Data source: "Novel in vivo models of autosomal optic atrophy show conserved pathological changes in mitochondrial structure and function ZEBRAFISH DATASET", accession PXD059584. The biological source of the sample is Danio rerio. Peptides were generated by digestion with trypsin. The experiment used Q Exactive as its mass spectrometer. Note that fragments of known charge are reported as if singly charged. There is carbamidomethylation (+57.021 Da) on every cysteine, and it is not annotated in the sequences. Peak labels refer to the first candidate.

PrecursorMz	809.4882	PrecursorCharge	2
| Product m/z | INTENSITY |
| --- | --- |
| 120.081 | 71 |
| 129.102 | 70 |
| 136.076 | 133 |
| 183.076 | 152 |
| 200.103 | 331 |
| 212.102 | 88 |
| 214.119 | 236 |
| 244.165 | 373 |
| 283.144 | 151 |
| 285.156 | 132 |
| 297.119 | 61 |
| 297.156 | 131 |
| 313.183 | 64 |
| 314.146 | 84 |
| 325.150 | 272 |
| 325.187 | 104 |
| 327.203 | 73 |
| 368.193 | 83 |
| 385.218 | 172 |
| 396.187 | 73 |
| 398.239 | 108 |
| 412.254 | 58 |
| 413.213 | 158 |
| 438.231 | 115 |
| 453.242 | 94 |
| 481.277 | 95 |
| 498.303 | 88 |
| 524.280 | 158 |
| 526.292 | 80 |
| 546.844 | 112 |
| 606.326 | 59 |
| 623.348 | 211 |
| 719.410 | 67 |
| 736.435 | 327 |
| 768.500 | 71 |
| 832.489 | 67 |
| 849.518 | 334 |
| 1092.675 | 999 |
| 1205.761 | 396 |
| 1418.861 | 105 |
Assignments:
  244.165 y2 +PK
  736.435 b13++
  129.102 y1-H2O
  481.277 b4-H2O
Likeliest peptide: KLQENALLITHIPK, about even
Neutral mass: 1616.962 Da